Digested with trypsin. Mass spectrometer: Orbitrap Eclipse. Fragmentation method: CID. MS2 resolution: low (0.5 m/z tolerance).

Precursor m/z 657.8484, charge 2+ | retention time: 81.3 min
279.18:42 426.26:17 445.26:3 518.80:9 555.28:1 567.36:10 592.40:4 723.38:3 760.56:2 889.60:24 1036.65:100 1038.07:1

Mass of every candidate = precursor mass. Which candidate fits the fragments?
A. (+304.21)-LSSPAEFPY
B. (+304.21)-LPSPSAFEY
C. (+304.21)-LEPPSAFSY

Candidate A. Matches among the b and y ions: 8 for A, 0 for B and 0 for C.

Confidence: 0.99
Assigned peaks:
  279.18 y2+
  426.26 y3+
  555.28 y4+
  592.40 b3+
  723.38 y6+
  760.56 b5+
  889.60 b6+
  1036.65 b7+